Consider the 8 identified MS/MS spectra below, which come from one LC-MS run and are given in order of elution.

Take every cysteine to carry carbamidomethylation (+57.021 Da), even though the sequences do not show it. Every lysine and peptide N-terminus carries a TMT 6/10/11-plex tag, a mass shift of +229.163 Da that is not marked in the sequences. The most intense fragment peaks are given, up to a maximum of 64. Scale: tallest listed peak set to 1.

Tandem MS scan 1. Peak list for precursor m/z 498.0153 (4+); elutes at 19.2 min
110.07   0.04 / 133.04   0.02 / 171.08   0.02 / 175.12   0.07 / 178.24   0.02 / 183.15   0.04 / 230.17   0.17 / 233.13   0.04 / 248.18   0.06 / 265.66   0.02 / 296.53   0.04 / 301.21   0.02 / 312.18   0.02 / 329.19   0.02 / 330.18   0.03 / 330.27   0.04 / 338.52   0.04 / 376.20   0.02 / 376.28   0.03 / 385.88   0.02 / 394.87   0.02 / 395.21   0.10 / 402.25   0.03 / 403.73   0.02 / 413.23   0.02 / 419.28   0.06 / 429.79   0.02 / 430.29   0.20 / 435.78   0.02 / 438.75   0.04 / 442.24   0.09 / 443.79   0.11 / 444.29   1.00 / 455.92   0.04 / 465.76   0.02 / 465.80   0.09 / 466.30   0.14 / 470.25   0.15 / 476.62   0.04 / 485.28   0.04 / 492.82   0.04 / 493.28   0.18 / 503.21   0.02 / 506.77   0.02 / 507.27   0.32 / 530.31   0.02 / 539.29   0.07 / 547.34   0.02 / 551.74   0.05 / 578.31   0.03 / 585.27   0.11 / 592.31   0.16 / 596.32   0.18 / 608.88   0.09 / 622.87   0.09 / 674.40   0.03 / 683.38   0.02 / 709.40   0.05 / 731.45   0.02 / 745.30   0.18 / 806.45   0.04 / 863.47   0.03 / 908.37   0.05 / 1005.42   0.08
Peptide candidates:
- ATQKPPYCDGTHR (99%)
Mods: only the fixed ones
Molecular formula: C80[13C]8H139N23[15N]2O25S
Calculated mass: 1988.0304 Da
Neutral mass: 1988.032 Da
Residues the ladder does not order: none
Fragment matches:
110.07   0.04 = imm(H) / 133.04   0.02 = imm(C(cam)) / 171.08   0.02 = ? / 175.12   0.07 = y(1) / 178.24   0.02 = ? / 183.15   0.04 = ? / 230.17   0.17 = tag ion / 233.13   0.04 = ? / 248.18   0.06 = ? / 265.66   0.02 = ? / 296.53   0.04 = ? / 301.21   0.02 = b(1) / 312.18   0.02 = y(2) / 329.19   0.02 = ? / 330.18   0.03 = ? / 330.27   0.04 = ? / 338.52   0.04 = ? / 376.20   0.02 = ? / 376.28   0.03 = ? / 385.88   0.02 = ? / 394.87   0.02 = ? / 395.21   0.10 = ? / 402.25   0.03 = b(2) / 403.73   0.02 = ? / 413.23   0.02 = y(3) / 419.28   0.06 = ? / 429.79   0.02 = ? / 430.29   0.20 = ? / 435.78   0.02 = b(4)-NH3^2 / 438.75   0.04 = ? / 442.24   0.09 = ? / 443.79   0.11 = ? / 444.29   1.00 = b(4)^2 / 455.92   0.04 = ? / 465.76   0.02 = ? / 465.80   0.09 = ? / 466.30   0.14 = ? / 470.25   0.15 = y(4) / 476.62   0.04 = ? / 485.28   0.04 = ? / 492.82   0.04 = b(5)^2 / 493.28   0.18 = ? / 503.21   0.02 = y(8)^2 / 506.77   0.02 = ? / 507.27   0.32 = ? / 530.31   0.02 = b(3) / 539.29   0.07 = ? / 547.34   0.02 = ? / 551.74   0.05 = y(9)^2 / 578.31   0.03 = ? / 585.27   0.11 = y(5) / 592.31   0.16 = ? / 596.32   0.18 = ? / 608.88   0.09 = ? / 622.87   0.09 = b(7)^2 / 674.40   0.03 = ? / 683.38   0.02 = ? / 709.40   0.05 = ? / 731.45   0.02 = ? / 745.30   0.18 = y(6) / 806.45   0.04 = ? / 863.47   0.03 = ? / 908.37   0.05 = y(7) / 1005.42   0.08 = y(8)

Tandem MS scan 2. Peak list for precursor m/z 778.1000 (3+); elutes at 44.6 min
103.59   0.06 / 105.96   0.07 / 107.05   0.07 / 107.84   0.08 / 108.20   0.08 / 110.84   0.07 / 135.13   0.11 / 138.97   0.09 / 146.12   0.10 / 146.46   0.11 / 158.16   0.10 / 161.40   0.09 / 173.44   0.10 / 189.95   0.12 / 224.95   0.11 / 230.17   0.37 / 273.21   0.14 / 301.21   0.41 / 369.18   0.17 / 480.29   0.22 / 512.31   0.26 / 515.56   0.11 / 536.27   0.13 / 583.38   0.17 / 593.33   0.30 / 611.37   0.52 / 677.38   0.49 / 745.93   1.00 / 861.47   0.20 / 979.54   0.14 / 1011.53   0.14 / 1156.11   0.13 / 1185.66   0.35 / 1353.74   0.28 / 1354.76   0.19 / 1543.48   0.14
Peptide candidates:
- APNVPAAEPAPECPKGIR (90%)
Mods: only the fixed ones
Molecular formula: C97[13C]8H172N26[15N]2O29S
Calculated mass: 2331.2775 Da
Neutral mass: 2331.278 Da
Residues the ladder does not order: P2-N3, P5-E8, P9-A10, P11-E12, C13-R18
Fragment matches:
103.59   0.06 = ? / 105.96   0.07 = ? / 107.05   0.07 = ? / 107.84   0.08 = ? / 108.20   0.08 = ? / 110.84   0.07 = ? / 135.13   0.11 = ? / 138.97   0.09 = ? / 146.12   0.10 = ? / 146.46   0.11 = ? / 158.16   0.10 = ? / 161.40   0.09 = ? / 173.44   0.10 = ? / 189.95   0.12 = ? / 224.95   0.11 = ? / 230.17   0.37 = tag ion / 273.21   0.14 = a(1) / 301.21   0.41 = b(1) / 369.18   0.17 = int(PAAE) / 480.29   0.22 = y(6)^2 / 512.31   0.26 = b(3) / 515.56   0.11 = ? / 536.27   0.13 = ? / 583.38   0.17 = a(4) / 593.33   0.30 = y(8)^2 / 611.37   0.52 = b(4) / 677.38   0.49 = y(10)^2 / 745.93   1.00 = ? / 861.47   0.20 = y(14)^2 / 979.54   0.14 = b(8) / 1011.53   0.14 = ? / 1156.11   0.13 = ? / 1185.66   0.35 = y(8) / 1353.74   0.28 = y(10) / 1354.76   0.19 = ? / 1543.48   0.14 = ?

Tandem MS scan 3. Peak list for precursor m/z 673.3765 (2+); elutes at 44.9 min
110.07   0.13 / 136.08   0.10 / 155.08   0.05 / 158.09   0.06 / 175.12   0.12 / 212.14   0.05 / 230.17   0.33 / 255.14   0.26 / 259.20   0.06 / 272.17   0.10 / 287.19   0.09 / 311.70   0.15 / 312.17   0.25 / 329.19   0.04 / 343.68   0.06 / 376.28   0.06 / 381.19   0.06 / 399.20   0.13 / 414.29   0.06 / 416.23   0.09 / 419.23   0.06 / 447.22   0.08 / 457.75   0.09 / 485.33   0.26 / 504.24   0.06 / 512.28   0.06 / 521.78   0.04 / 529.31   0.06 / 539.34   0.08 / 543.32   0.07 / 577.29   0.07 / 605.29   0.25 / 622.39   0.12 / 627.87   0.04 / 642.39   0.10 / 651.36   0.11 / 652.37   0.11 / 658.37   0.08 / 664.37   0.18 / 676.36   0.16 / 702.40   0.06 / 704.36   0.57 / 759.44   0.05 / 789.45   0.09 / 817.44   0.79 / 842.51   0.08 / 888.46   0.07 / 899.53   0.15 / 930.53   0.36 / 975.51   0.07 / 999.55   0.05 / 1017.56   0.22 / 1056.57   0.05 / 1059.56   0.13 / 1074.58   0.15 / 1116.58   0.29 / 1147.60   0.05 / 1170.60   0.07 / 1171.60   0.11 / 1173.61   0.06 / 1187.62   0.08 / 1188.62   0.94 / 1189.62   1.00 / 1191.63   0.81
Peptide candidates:
- GCGTVLLSGPR (99%)
Mods: only the fixed ones
Molecular formula: C54[13C]4H101N16[15N]O17S
Calculated mass: 1344.7387 Da
Neutral mass: 1344.738 Da
Residues the ladder does not order: none
Fragment matches:
110.07   0.13 = ? / 136.08   0.10 = ? / 155.08   0.05 = int(GP) / 158.09   0.06 = y(1)-NH3 / 175.12   0.12 = y(1) / 212.14   0.05 = ? / 230.17   0.33 = tag ion / 255.14   0.26 = y(2)-NH3 / 259.20   0.06 = a(1) / 272.17   0.10 = y(2) / 287.19   0.09 = b(1) / 311.70   0.15 = ? / 312.17   0.25 = y(3)-NH3 / 329.19   0.04 = y(3) / 343.68   0.06 = ? / 376.28   0.06 = ? / 381.19   0.06 = ? / 399.20   0.13 = y(4)-NH3 / 414.29   0.06 = ? / 416.23   0.09 = y(4) / 419.23   0.06 = a(2) / 447.22   0.08 = b(2) / 457.75   0.09 = ? / 485.33   0.26 = ? / 504.24   0.06 = b(3) / 512.28   0.06 = y(5)-NH3 / 521.78   0.04 = ? / 529.31   0.06 = y(5) / 539.34   0.08 = ? / 543.32   0.07 = ? / 577.29   0.07 = a(4) / 605.29   0.25 = b(4) / 622.39   0.12 = ? / 627.87   0.04 = ? / 642.39   0.10 = y(6) / 651.36   0.11 = ? / 652.37   0.11 = ? / 658.37   0.08 = ? / 664.37   0.18 = precursor-H2O^2 / 676.36   0.16 = a(5) / 702.40   0.06 = ? / 704.36   0.57 = b(5) / 759.44   0.05 = ? / 789.45   0.09 = a(6) / 817.44   0.79 = b(6) / 842.51   0.08 = y(8) / 888.46   0.07 = ? / 899.53   0.15 = y(9) / 930.53   0.36 = b(7) / 975.51   0.07 = ? / 999.55   0.05 = b(8)-H2O / 1017.56   0.22 = b(8) / 1056.57   0.05 = b(9)-H2O / 1059.56   0.13 = y(10) / 1074.58   0.15 = b(9) / 1116.58   0.29 = ? / 1147.60   0.05 = ? / 1170.60   0.07 = ? / 1171.60   0.11 = ? / 1173.61   0.06 = ? / 1187.62   0.08 = ? / 1188.62   0.94 = ? / 1189.62   1.00 = ? / 1191.63   0.81 = ?
Apparently also in the isolation window: AIAHYEQSADYYK, charge 3, m/z 673.02; its peaks: y(1) at 376.28; b(2) at 414.29; b(3) at 485.33; y(2) at 539.34; b(4) at 622.39; y(3) at 702.40; y(5) at 888.46

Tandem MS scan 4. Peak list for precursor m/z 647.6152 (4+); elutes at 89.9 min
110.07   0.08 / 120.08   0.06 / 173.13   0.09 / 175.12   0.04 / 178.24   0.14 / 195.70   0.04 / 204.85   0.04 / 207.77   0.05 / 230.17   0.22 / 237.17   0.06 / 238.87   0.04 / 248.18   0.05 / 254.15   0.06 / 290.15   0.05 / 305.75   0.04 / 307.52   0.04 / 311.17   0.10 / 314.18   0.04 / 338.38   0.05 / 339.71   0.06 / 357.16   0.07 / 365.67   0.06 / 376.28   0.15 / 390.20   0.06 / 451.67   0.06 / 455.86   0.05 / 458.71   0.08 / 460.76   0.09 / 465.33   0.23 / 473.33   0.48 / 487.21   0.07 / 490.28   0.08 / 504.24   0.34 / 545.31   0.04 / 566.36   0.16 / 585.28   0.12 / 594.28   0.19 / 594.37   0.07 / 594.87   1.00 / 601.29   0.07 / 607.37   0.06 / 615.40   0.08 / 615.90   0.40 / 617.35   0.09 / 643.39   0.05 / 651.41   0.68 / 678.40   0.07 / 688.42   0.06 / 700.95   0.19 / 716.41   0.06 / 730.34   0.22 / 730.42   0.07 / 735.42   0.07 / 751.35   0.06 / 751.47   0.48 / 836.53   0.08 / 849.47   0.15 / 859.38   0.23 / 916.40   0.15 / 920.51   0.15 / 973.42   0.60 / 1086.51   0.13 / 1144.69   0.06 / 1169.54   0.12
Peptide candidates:
- CNPEEGGITVLGSDKVPK (99%)
Mods: only the fixed ones
Molecular formula: C104[13C]12H194N25[15N]3O35S
Calculated mass: 2586.4296 Da
Neutral mass: 2586.432 Da
Residues the ladder does not order: S13-D14, K15-V16
Fragment matches:
110.07   0.08 = ? / 120.08   0.06 = ? / 173.13   0.09 = ? / 175.12   0.04 = ? / 178.24   0.14 = ? / 195.70   0.04 = ? / 204.85   0.04 = ? / 207.77   0.05 = ? / 230.17   0.22 = tag ion / 237.17   0.06 = y(2)^2 / 238.87   0.04 = ? / 248.18   0.05 = ? / 254.15   0.06 = ? / 290.15   0.05 = ? / 305.75   0.04 = ? / 307.52   0.04 = ? / 311.17   0.10 = ? / 314.18   0.04 = ? / 338.38   0.05 = ? / 339.71   0.06 = ? / 357.16   0.07 = ? / 365.67   0.06 = ? / 376.28   0.15 = y(1) / 390.20   0.06 = b(1) / 451.67   0.06 = ? / 455.86   0.05 = ? / 458.71   0.08 = ? / 460.76   0.09 = ? / 465.33   0.23 = y(4)^2 / 473.33   0.48 = y(2) / 487.21   0.07 = b(2)-NH3 / 490.28   0.08 = ? / 504.24   0.34 = b(2) / 545.31   0.04 = ? / 566.36   0.16 = y(6)^2 / 585.28   0.12 = ? / 594.28   0.19 = ? / 594.37   0.07 = ? / 594.87   1.00 = y(7)^2 / 601.29   0.07 = b(3) / 607.37   0.06 = ? / 615.40   0.08 = ? / 615.90   0.40 = ? / 617.35   0.09 = int(GSDK) / 643.39   0.05 = ? / 651.41   0.68 = y(8)^2 / 678.40   0.07 = ? / 688.42   0.06 = ? / 700.95   0.19 = y(9)^2 / 716.41   0.06 = ? / 730.34   0.22 = b(4) / 730.42   0.07 = ? / 735.42   0.07 = ? / 751.35   0.06 = ? / 751.47   0.48 = y(10)^2 / 836.53   0.08 = y(12)^2 / 849.47   0.15 = ? / 859.38   0.23 = b(5) / 916.40   0.15 = b(6) / 920.51   0.15 = ? / 973.42   0.60 = b(7) / 1086.51   0.13 = b(8) / 1144.69   0.06 = ? / 1169.54   0.12 = b(9)-H2O

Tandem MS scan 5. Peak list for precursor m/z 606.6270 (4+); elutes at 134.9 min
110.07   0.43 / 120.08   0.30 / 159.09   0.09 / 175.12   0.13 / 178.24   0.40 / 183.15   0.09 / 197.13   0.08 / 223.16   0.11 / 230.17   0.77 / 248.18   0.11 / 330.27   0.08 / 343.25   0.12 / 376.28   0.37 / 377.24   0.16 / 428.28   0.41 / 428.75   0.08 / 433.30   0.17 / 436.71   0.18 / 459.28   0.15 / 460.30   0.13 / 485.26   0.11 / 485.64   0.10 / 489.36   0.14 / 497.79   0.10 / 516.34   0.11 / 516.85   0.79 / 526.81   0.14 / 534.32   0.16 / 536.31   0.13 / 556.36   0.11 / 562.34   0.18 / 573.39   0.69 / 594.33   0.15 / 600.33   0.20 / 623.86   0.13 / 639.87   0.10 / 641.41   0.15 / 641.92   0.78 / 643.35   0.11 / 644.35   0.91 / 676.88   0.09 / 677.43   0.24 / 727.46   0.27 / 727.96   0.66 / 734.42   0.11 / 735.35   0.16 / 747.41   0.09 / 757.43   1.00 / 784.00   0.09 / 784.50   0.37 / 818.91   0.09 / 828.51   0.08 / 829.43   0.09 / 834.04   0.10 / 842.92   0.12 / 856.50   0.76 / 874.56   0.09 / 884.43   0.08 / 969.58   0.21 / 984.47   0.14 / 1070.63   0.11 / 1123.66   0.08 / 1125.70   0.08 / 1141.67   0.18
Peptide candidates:
- IGEDIVITAHILKEGK (99%)
Mods: only the fixed ones
Molecular formula: C102[13C]12H194N23[15N]3O30
Calculated mass: 2422.4768 Da
Neutral mass: 2422.479 Da
Residues the ladder does not order: G2-D4
Fragment matches:
110.07   0.43 = imm(H) / 120.08   0.30 = ? / 159.09   0.09 = ? / 175.12   0.13 = ? / 178.24   0.40 = ? / 183.15   0.09 = ? / 197.13   0.08 = ? / 223.16   0.11 = ? / 230.17   0.77 = tag ion / 248.18   0.11 = ? / 330.27   0.08 = ? / 343.25   0.12 = b(1) / 376.28   0.37 = y(1) / 377.24   0.16 = ? / 428.28   0.41 = y(7)^3 / 428.75   0.08 = ? / 433.30   0.17 = y(2) / 436.71   0.18 = ? / 459.28   0.15 = ? / 460.30   0.13 = y(4)^2 / 485.26   0.11 = ? / 485.64   0.10 = y(9)^3 / 489.36   0.14 = ? / 497.79   0.10 = ? / 516.34   0.11 = ? / 516.85   0.79 = y(5)^2 / 526.81   0.14 = ? / 534.32   0.16 = ? / 536.31   0.13 = ? / 556.36   0.11 = y(11)^3 / 562.34   0.18 = y(3) / 573.39   0.69 = y(6)^2 / 594.33   0.15 = ? / 600.33   0.20 = ? / 623.86   0.13 = ? / 639.87   0.10 = b(10)^2 / 641.41   0.15 = ? / 641.92   0.78 = y(7)^2 / 643.35   0.11 = ? / 644.35   0.91 = b(4) / 676.88   0.09 = ? / 677.43   0.24 = y(8)^2 / 727.46   0.27 = ? / 727.96   0.66 = y(9)^2 / 734.42   0.11 = ? / 735.35   0.16 = ? / 747.41   0.09 = ? / 757.43   1.00 = b(5) / 784.00   0.09 = ? / 784.50   0.37 = y(10)^2 / 818.91   0.09 = ? / 828.51   0.08 = a(6) / 829.43   0.09 = ? / 834.04   0.10 = y(11)^2 / 842.92   0.12 = ? / 856.50   0.76 = b(6) / 874.56   0.09 = ? / 884.43   0.08 = ? / 969.58   0.21 = b(7) / 984.47   0.14 = ? / 1070.63   0.11 = b(8) / 1123.66   0.08 = b(9)-H2O / 1125.70   0.08 = ? / 1141.67   0.18 = b(9)

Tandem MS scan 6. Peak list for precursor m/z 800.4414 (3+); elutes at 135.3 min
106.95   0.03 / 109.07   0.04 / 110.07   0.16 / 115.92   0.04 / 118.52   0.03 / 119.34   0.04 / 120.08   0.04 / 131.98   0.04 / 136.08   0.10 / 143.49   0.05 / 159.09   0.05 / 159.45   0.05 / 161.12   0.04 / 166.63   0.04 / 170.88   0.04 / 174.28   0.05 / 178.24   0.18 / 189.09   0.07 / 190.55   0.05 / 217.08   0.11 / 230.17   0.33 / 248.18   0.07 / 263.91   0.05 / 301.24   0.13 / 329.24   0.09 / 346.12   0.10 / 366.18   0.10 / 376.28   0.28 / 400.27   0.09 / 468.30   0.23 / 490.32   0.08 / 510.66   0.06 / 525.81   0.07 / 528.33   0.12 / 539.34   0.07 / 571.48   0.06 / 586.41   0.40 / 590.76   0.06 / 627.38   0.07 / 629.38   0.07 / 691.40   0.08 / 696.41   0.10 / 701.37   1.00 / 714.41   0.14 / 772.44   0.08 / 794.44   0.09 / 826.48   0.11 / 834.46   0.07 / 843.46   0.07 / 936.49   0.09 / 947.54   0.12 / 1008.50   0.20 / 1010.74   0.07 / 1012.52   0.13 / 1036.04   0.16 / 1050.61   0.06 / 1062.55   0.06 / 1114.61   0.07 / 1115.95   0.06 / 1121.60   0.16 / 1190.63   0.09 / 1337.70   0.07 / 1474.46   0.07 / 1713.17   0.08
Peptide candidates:
- VAQYMADVLEDSKDK (99%)
Mods: only the fixed ones
Molecular formula: C97[13C]12H178N21[15N]3O33S
Calculated mass: 2398.3022 Da
Neutral mass: 2398.302 Da
Residues the ladder does not order: M5-D7, V8-E10, S12-D14
Fragment matches:
106.95   0.03 = ? / 109.07   0.04 = ? / 110.07   0.16 = ? / 115.92   0.04 = ? / 118.52   0.03 = ? / 119.34   0.04 = ? / 120.08   0.04 = ? / 131.98   0.04 = ? / 136.08   0.10 = imm(Y) / 143.49   0.05 = ? / 159.09   0.05 = ? / 159.45   0.05 = ? / 161.12   0.04 = ? / 166.63   0.04 = ? / 170.88   0.04 = ? / 174.28   0.05 = ? / 178.24   0.18 = ? / 189.09   0.07 = ? / 190.55   0.05 = ? / 217.08   0.11 = ? / 230.17   0.33 = tag ion / 248.18   0.07 = ? / 263.91   0.05 = ? / 301.24   0.13 = a(1) / 329.24   0.09 = b(1) / 346.12   0.10 = ? / 366.18   0.10 = ? / 376.28   0.28 = y(1) / 400.27   0.09 = b(2) / 468.30   0.23 = y(4)^2 / 490.32   0.08 = ? / 510.66   0.06 = ? / 525.81   0.07 = y(5)^2 / 528.33   0.12 = b(3) / 539.34   0.07 = ? / 571.48   0.06 = ? / 586.41   0.40 = ? / 590.76   0.06 = ? / 627.38   0.07 = ? / 629.38   0.07 = ? / 691.40   0.08 = b(4) / 696.41   0.10 = y(8)^2 / 701.37   1.00 = ? / 714.41   0.14 = ? / 772.44   0.08 = ? / 794.44   0.09 = precursor-H2O^3 / 826.48   0.11 = ? / 834.46   0.07 = ? / 843.46   0.07 = ? / 936.49   0.09 = y(12)^2 / 947.54   0.12 = ? / 1008.50   0.20 = b(7) / 1010.74   0.07 = ? / 1012.52   0.13 = b(14)^2 / 1036.04   0.16 = y(14)^2 / 1050.61   0.06 = y(5) / 1062.55   0.06 = ? / 1114.61   0.07 = ? / 1115.95   0.06 = ? / 1121.60   0.16 = ? / 1190.63   0.09 = ? / 1337.70   0.07 = ? / 1474.46   0.07 = ? / 1713.17   0.08 = ?

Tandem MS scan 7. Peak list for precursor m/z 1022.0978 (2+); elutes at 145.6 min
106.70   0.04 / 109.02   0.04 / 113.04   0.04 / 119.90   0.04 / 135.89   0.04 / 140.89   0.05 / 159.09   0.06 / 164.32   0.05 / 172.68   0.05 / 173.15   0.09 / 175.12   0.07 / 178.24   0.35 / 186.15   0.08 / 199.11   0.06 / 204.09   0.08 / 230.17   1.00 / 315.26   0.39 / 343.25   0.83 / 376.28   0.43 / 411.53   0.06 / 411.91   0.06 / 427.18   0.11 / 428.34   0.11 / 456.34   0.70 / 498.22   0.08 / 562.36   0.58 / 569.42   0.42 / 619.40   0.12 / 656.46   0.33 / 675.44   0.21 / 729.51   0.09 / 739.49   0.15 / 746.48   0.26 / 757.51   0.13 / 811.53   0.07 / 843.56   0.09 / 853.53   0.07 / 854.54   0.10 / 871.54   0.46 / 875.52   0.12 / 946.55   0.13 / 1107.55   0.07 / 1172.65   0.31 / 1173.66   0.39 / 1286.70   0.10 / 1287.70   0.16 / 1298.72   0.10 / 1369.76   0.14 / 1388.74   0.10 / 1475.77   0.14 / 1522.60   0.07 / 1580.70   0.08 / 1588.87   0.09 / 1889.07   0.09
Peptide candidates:
- LILSTNPEAEALWK (99%)
Mods: only the fixed ones
Molecular formula: C89[13C]8H157N19[15N]2O26
Calculated mass: 2042.1818 Da
Neutral mass: 2042.181 Da
Residues the ladder does not order: P7-E8
Fragment matches:
106.70   0.04 = ? / 109.02   0.04 = ? / 113.04   0.04 = ? / 119.90   0.04 = ? / 135.89   0.04 = ? / 140.89   0.05 = ? / 159.09   0.06 = imm(W) / 164.32   0.05 = ? / 172.68   0.05 = ? / 173.15   0.09 = ? / 175.12   0.07 = ? / 178.24   0.35 = ? / 186.15   0.08 = ? / 199.11   0.06 = ? / 204.09   0.08 = ? / 230.17   1.00 = tag ion / 315.26   0.39 = a(1) / 343.25   0.83 = b(1) / 376.28   0.43 = y(1) / 411.53   0.06 = ? / 411.91   0.06 = ? / 427.18   0.11 = int(PEAE) / 428.34   0.11 = a(2) / 456.34   0.70 = b(2) / 498.22   0.08 = int(PEAEA) / 562.36   0.58 = y(2) / 569.42   0.42 = b(3) / 619.40   0.12 = ? / 656.46   0.33 = b(4) / 675.44   0.21 = y(3) / 729.51   0.09 = a(5) / 739.49   0.15 = b(5)-H2O / 746.48   0.26 = y(4) / 757.51   0.13 = b(5) / 811.53   0.07 = ? / 843.56   0.09 = ? / 853.53   0.07 = b(6)-H2O / 854.54   0.10 = ? / 871.54   0.46 = b(6) / 875.52   0.12 = y(5) / 946.55   0.13 = y(6) / 1107.55   0.07 = ? / 1172.65   0.31 = y(8) / 1173.66   0.39 = y(8) iso1 / 1286.70   0.10 = y(9) / 1287.70   0.16 = ? / 1298.72   0.10 = ? / 1369.76   0.14 = ? / 1388.74   0.10 = ? / 1475.77   0.14 = ? / 1522.60   0.07 = ? / 1580.70   0.08 = ? / 1588.87   0.09 = ? / 1889.07   0.09 = ?

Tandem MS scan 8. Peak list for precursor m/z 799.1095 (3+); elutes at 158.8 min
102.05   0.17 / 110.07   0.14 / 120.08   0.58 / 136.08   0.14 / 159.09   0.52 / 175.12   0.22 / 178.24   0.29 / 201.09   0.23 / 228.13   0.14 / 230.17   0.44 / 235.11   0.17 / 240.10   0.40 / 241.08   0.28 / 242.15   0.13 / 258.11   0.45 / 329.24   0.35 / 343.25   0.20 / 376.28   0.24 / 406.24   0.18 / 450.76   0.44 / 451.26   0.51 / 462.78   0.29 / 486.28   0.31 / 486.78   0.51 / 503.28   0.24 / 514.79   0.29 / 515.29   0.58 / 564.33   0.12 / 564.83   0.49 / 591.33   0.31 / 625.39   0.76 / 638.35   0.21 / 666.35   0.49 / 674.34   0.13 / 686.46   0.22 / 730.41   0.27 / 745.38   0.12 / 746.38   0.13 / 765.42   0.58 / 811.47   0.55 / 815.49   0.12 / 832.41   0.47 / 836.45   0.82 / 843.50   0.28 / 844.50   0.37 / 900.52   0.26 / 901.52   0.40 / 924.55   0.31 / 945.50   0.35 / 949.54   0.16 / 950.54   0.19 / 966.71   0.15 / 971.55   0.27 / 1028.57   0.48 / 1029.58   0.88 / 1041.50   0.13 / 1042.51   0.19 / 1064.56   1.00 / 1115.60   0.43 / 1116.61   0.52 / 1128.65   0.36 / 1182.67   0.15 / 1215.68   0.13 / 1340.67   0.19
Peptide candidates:
- VPAQWLQEVGILSAEELQR (99%)
Mods: only the fixed ones
Molecular formula: C105[13C]4H176N27[15N]O32
Calculated mass: 2394.3110 Da
Neutral mass: 2394.307 Da
Residues the ladder does not order: P2-Q4, Q7-V9, G10-I11, E15-Q18
Fragment matches:
102.05   0.17 = imm(E) / 110.07   0.14 = ? / 120.08   0.58 = ? / 136.08   0.14 = ? / 159.09   0.52 = imm(W) / 175.12   0.22 = y(1) / 178.24   0.29 = ? / 201.09   0.23 = ? / 228.13   0.14 = ? / 230.17   0.44 = tag ion / 235.11   0.17 = ? / 240.10   0.40 = ? / 241.08   0.28 = ? / 242.15   0.13 = ? / 258.11   0.45 = ? / 329.24   0.35 = b(1) / 343.25   0.20 = ? / 376.28   0.24 = ? / 406.24   0.18 = ? / 450.76   0.44 = ? / 451.26   0.51 = ? / 462.78   0.29 = ? / 486.28   0.31 = ? / 486.78   0.51 = ? / 503.28   0.24 = ? / 514.79   0.29 = ? / 515.29   0.58 = ? / 564.33   0.12 = ? / 564.83   0.49 = ? / 591.33   0.31 = ? / 625.39   0.76 = b(4) / 638.35   0.21 = ? / 666.35   0.49 = ? / 674.34   0.13 = y(5) / 686.46   0.22 = ? / 730.41   0.27 = ? / 745.38   0.12 = y(6) / 746.38   0.13 = ? / 765.42   0.58 = ? / 811.47   0.55 = b(5) / 815.49   0.12 = ? / 832.41   0.47 = y(7) / 836.45   0.82 = ? / 843.50   0.28 = ? / 844.50   0.37 = ? / 900.52   0.26 = ? / 901.52   0.40 = ? / 924.55   0.31 = b(6) / 945.50   0.35 = y(8) / 949.54   0.16 = ? / 950.54   0.19 = ? / 966.71   0.15 = ? / 971.55   0.27 = ? / 1028.57   0.48 = ? / 1029.58   0.88 = ? / 1041.50   0.13 = ? / 1042.51   0.19 = ? / 1064.56   1.00 = ? / 1115.60   0.43 = y(10) / 1116.61   0.52 = y(10) iso1 / 1128.65   0.36 = ? / 1182.67   0.15 = ? / 1215.68   0.13 = ? / 1340.67   0.19 = ?

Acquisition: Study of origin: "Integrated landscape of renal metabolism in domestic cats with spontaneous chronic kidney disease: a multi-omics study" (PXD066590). The sample material stems from Felis catus. Conditions of this sample: material: kidney medulla. Proteins were cut into peptides with trypsin. The peptides were measured on Orbitrap Fusion Lumos.